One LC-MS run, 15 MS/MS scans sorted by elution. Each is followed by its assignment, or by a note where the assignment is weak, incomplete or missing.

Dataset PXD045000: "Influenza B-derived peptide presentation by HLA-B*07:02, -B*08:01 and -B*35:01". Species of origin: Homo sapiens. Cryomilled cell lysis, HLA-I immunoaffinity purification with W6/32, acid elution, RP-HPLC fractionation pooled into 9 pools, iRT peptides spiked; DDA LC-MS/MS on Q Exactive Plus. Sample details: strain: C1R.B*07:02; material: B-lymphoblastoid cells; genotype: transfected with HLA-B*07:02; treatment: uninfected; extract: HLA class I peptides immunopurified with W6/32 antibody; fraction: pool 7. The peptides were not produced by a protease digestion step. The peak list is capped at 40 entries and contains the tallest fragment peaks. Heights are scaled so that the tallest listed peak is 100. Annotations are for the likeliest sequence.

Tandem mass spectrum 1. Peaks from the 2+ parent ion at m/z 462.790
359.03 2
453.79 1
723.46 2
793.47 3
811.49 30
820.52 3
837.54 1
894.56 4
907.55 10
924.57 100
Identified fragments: {"837.54": "y7", "793.47": "b7", "723.46": "y6-17", "820.52": "y7-17", "453.79": "parent-18^2", "924.57": "parent"}
Peptide: SPAKRPRL
Match confidence: 90%
Also possible: none close
PTMs: none | Calculated mass: 923.5665 Da | From protein: RRP12-like protein (RRP12, Q5JTH9) | Protein positions: 830-837 | Precursor neutral mass: 923.565 Da

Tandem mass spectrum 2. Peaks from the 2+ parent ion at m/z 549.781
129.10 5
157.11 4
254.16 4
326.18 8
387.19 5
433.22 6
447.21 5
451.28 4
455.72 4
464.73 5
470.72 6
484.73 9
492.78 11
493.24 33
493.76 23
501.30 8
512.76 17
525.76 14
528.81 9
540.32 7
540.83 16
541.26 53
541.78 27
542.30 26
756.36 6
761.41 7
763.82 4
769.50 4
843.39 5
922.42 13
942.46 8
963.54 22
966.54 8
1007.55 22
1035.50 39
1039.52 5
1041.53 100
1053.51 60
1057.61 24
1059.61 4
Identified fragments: -
Peptide: no confident match
Precursor neutral mass: 1097.547 Da

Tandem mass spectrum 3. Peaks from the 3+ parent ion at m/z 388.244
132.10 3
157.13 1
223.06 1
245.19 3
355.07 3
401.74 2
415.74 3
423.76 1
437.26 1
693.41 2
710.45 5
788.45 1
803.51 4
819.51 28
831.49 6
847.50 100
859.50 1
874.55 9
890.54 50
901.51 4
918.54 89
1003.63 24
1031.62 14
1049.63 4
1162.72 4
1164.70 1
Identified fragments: {"132.10": "y1 +L", "245.19": "y2 +L", "710.45": "b6", "847.50": "b7 +H", "918.54": "b8 +A", "1031.62": "b9 +L", "693.41": "b6-17", "415.74": "b7-17^2", "901.51": "b8-17", "819.51": "a7", "890.54": "a8", "1003.63": "a9", "1162.72": "parent"}
Peptide: RVRQLGHALL
Match confidence: 90%
Also possible: none close
PTMs: none | Calculated mass: 1161.7095 Da | From protein: Integrin beta-7 (ITGB7, P26010) | Protein positions: 170-179 | Precursor neutral mass: 1161.710 Da

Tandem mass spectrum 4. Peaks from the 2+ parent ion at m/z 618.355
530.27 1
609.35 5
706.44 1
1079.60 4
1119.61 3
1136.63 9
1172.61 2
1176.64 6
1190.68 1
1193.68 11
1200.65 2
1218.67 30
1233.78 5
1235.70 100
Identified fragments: {"706.44": "y5", "1079.60": "y8 +PFE", "530.27": "b4", "609.35": "parent-18^2", "1235.70": "parent"}
Peptide: RPFERRLYV
Match confidence: 90%
Also possible: none close
PTMs: none | Calculated mass: 1234.6935 Da | From protein: General transcription factor 3C polypeptide 1 (GTF3C1, Q12789) | Protein positions: 1019-1027 | Precursor neutral mass: 1234.695 Da

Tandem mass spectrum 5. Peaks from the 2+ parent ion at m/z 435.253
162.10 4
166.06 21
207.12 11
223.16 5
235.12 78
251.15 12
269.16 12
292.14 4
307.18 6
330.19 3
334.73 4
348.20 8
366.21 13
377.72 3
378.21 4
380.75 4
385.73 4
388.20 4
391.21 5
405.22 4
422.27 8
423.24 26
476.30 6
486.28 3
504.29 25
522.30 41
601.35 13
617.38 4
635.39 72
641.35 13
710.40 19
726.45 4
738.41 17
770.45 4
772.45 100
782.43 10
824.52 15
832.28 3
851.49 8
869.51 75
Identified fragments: {"269.16": "y2 +HL", "366.21": "y3 +P", "423.24": "y4 +G", "522.30": "y5 +V", "635.39": "y6 +L", "772.45": "y7 +H", "235.12": "b2 +PH", "348.20": "b3 +L", "504.29": "b5 +VG", "601.35": "b6 +P", "738.41": "b7 +H", "251.15": "y2-18", "405.22": "y4-18", "486.28": "b5-18", "207.12": "a2", "476.30": "a5", "710.40": "a7", "292.14": "internal-GPH", "391.21": "internal-VGPH"}
Peptide: PHLVGPHL
Match confidence: 99%
Also possible: none close
PTMs: none | Calculated mass: 868.4919 Da | Precursor neutral mass: 868.491 Da

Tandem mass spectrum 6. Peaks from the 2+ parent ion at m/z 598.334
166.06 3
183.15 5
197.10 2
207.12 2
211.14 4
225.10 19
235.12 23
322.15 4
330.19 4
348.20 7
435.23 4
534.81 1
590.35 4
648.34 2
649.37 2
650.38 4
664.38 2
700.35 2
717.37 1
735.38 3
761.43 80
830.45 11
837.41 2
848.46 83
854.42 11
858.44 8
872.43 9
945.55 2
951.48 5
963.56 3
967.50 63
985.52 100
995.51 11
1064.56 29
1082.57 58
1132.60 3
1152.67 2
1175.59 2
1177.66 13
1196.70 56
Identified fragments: {"664.38": "y5", "761.43": "y6 +P", "848.46": "y7 +S", "985.52": "y8 +H", "1082.57": "y9 +P", "211.14": "b2 +IP", "348.20": "b3 +H", "435.23": "b4 +S", "1064.56": "b9", "830.45": "y7-18", "967.50": "y8-18", "330.19": "b3-18", "183.15": "a2", "197.10": "internal-HS-28", "207.12": "internal-PH-28", "225.10": "internal-HS", "235.12": "internal-PH", "322.15": "internal-PHS"}
Peptide: IPHSPYRVNI
Match confidence: 98%
Also possible: none close
PTMs: none | Calculated mass: 1194.6509 Da | From protein: Filamin-B (FLNB, O75369) | Protein positions: 727-736 | Precursor neutral mass: 1194.653 Da

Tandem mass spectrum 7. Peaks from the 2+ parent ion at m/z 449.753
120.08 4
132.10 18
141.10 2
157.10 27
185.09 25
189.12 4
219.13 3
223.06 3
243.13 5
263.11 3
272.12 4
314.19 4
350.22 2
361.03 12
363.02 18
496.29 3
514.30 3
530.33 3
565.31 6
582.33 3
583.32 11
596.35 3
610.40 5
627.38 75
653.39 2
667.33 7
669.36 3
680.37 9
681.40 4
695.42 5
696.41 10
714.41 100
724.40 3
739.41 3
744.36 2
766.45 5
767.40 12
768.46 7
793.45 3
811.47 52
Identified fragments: {"132.10": "y1 +L", "530.33": "y4 +RIE", "627.38": "y5 +P", "314.19": "y5^2", "714.41": "y6 +S", "811.47": "y7 +P", "185.09": "b2 +SP", "272.12": "b3 +S", "767.40": "b7", "243.13": "y2-18", "696.41": "y6-18", "157.10": "a2", "739.41": "a7", "496.29": "internal-PRIE", "680.37": "internal-PSPRIE"}
Peptide: SPSPRIEL
Match confidence: 90%
Also possible: none close
PTMs: none | Calculated mass: 897.4920 Da | From protein: Arylsulfatase B (ARSB, P15848) | Protein positions: 384-391 | Precursor neutral mass: 897.491 Da

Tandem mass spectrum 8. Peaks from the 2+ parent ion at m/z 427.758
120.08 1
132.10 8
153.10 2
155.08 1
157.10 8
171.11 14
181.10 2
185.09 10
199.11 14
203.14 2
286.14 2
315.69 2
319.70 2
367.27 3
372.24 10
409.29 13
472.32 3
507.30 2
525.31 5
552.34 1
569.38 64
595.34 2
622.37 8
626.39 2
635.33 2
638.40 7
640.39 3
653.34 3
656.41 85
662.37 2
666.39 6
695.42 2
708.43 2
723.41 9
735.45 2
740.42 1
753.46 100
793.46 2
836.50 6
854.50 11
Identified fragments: {"132.10": "y1 +L", "203.14": "y2 +A", "472.32": "y4 +RL", "569.38": "y5 +P", "656.41": "y6 +S", "753.46": "y7 +P", "199.11": "b2 +TP", "286.14": "b3 +S", "723.41": "b7", "638.40": "y6-18", "319.70": "y6-18^2", "735.45": "y7-18", "181.10": "b2-18", "171.11": "a2", "695.42": "a7", "854.50": "parent", "157.10": "internal-PS-28", "185.09": "internal-PS", "622.37": "internal-PSPRLA"}
Peptide: TPSPRLAL
Match confidence: 95%
Also possible: none close
PTMs: none | Calculated mass: 853.5022 Da | Precursor neutral mass: 853.501 Da

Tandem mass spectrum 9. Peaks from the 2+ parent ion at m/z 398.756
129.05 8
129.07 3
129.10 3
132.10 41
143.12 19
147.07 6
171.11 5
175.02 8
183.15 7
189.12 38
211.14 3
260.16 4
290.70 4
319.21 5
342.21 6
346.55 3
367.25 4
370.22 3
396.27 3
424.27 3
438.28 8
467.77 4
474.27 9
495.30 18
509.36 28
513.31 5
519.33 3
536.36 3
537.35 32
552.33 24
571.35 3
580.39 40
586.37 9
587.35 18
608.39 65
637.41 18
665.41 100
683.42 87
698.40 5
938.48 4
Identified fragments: {"132.10": "y1 +L", "189.12": "y2 +G", "260.16": "y3 +A", "586.37": "y6 +RAV", "683.42": "y7 +P", "342.21": "y7^2", "211.14": "b2 +LP", "367.25": "b3 +R", "438.28": "b4 +A", "537.35": "b5 +V", "608.39": "b6 +A", "665.41": "b7 +G", "171.11": "y2-18", "183.15": "a2", "509.36": "a5", "580.39": "a6", "637.41": "a7", "129.07": "internal-AG", "424.27": "internal-PRAV", "495.30": "internal-PRAVA", "552.33": "internal-PRAVAG"}
Peptide: LPRAVAGL
Match confidence: 95%
Also possible: none close
PTMs: none | Calculated mass: 795.4967 Da | From protein: GPI ethanolamine phosphate transferase 3, catalytic subunit (PIGO, Q8TEQ8) | Protein positions: 743-750 | Precursor neutral mass: 795.497 Da

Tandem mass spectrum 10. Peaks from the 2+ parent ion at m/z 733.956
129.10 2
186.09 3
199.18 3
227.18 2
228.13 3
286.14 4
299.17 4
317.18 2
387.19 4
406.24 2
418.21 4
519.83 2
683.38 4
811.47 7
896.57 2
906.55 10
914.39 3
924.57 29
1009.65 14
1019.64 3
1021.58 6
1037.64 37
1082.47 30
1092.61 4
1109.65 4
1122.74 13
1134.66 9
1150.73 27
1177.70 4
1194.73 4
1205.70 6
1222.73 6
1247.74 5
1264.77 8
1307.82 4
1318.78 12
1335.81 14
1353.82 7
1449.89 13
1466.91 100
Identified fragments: {"317.18": "y3 +NAL", "1353.82": "y13", "683.38": "b7", "811.47": "b8 +K", "406.24": "b8^2", "924.57": "b9 +I", "1037.64": "b10 +I", "1150.73": "b11 +L", "1264.77": "b12 +N", "1335.81": "b13 +A", "299.17": "y3-18", "906.55": "b9-18", "1019.64": "b10-18", "1247.74": "b12-17", "1318.78": "b13-17", "896.57": "a9", "1009.65": "a10", "1122.74": "a11", "1307.82": "a13", "1466.91": "parent"}
Peptide: LPRSGATKIILNAL
Match confidence: 99%
Also possible: none close
PTMs: none | Calculated mass: 1465.8980 Da | From protein: Acyl-CoA:lysophosphatidylglycerol acyltransferase 1 (LPGAT1, Q92604) | Protein positions: 212-225 | Precursor neutral mass: 1465.897 Da

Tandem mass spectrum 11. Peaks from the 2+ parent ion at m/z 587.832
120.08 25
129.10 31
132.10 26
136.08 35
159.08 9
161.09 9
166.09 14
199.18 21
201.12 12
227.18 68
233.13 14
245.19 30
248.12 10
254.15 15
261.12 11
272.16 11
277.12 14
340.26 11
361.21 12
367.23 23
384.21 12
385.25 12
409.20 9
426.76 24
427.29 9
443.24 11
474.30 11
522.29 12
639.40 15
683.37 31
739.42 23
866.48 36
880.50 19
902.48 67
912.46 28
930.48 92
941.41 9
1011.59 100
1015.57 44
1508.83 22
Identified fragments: {"132.10": "y1 +L", "245.19": "y2 +I", "639.40": "y6", "1011.59": "y9 +PM[+15.9949]K", "261.12": "b2 +YP", "409.20": "b7^2", "930.48": "b8 +I", "522.29": "b9^2 +I", "227.18": "y2-18", "340.26": "y3-18", "427.29": "y4-18", "866.48": "b8-64", "912.46": "b8-18", "233.13": "a2", "902.48": "a8", "136.08": "imm. Y"}
Peptide: YPM[+15.9949]KPPSIIL
Match confidence: 95%
Also possible: none close
PTMs: oxidation on M3 | Calculated mass: 1173.6468 Da | From protein: Ubiquitin-conjugating enzyme E2 J1 (UBE2J1, Q9Y385) | Protein positions: 68-77 | Precursor neutral mass: 1173.649 Da

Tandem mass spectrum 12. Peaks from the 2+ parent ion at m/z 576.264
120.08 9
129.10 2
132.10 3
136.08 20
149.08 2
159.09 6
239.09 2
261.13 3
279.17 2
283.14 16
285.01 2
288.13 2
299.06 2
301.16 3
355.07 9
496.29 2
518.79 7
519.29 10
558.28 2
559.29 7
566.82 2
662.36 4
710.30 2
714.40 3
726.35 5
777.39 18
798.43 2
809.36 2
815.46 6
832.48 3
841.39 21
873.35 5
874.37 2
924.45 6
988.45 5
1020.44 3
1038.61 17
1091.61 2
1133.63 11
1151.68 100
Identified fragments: {"132.10": "y1 +I", "279.17": "y2 +F", "726.35": "y6", "841.39": "y7 +D", "988.45": "y8 +F", "873.35": "b7", "1020.44": "b8 +F", "662.36": "y6-64", "777.39": "y7-64", "924.45": "y8-64", "283.14": "a2", "136.08": "imm. Y"}
Peptide: YFDSRGM[+15.9949]FI
Match confidence: 90%
Also possible: none close
PTMs: oxidation on M7 | Calculated mass: 1150.5117 Da | From protein: Transmembrane protein 18 (TMEM18, Q96B42) | Protein positions: 85-93 | Precursor neutral mass: 1150.513 Da

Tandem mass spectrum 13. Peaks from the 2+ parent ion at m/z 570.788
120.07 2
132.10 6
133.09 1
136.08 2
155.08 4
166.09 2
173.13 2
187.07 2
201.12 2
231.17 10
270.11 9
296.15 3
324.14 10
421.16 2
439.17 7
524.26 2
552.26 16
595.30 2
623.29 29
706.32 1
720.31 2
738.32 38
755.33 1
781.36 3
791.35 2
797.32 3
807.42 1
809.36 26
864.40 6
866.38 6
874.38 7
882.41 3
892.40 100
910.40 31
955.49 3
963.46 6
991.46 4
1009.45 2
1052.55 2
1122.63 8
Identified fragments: {"132.10": "y1 +L", "231.17": "y2 +V", "324.14": "b2 +HW", "439.17": "b3 +D", "552.26": "b4 +I", "623.29": "b5 +A", "738.32": "b6 +D", "809.36": "b7 +A", "910.40": "b8 +T", "421.16": "b3-18", "720.31": "b6-18", "791.35": "b7-18", "892.40": "b8-18", "991.46": "b9-18", "296.15": "a2", "524.26": "a4", "595.30": "a5", "781.36": "a7", "882.41": "a8", "173.13": "internal-TV-28", "187.07": "internal-AD", "201.12": "internal-TV"}
Peptide: HWDIADATVL
Match confidence: 99%
Also possible: none close
PTMs: none | Calculated mass: 1139.5611 Da | From protein: Scavenger receptor cysteine-rich domain-containing protein SCART1 (SCART1, Q4G0T1) | Protein positions: 356-365 | Precursor neutral mass: 1139.561 Da

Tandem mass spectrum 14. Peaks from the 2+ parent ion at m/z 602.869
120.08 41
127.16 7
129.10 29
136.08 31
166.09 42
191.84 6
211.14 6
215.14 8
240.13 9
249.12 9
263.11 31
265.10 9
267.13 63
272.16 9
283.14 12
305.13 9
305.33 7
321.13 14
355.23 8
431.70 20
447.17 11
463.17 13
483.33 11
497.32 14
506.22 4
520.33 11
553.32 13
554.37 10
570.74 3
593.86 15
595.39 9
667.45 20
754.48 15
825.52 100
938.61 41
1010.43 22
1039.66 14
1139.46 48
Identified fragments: {"166.09": "y1 +F", "267.13": "y2 +T", "483.33": "b5", "554.37": "b6 +A", "667.45": "b7 +L", "754.48": "b8 +S", "825.52": "b9 +A", "938.61": "b10 +L", "1039.66": "b11 +T", "520.33": "b11^2", "249.12": "y2-18", "240.13": "b3-17", "593.86": "parent-18^2", "215.14": "internal-LT", "272.16": "internal-ALS", "355.23": "internal-AGLL", "120.08": "imm. F"}
Peptide: KAGLLALSALTF
Match confidence: 99%
Also possible: none close
PTMs: none | Calculated mass: 1203.7227 Da | From protein: Succinate dehydrogenase [ubiquinone] cytochrome b small subunit, mitochondrial (SDHD, O14521) | Protein positions: 125-136 | Precursor neutral mass: 1203.723 Da

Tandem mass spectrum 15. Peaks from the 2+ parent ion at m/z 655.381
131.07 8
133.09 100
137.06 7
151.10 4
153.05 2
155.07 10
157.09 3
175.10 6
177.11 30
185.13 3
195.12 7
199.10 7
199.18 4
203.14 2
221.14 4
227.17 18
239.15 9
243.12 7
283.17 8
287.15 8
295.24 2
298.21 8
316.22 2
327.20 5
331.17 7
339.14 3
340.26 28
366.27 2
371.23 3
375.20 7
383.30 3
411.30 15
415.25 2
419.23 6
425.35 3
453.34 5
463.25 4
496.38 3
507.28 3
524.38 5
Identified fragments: -
Peptide: no reliable match
Precursor neutral mass: 1308.747 Da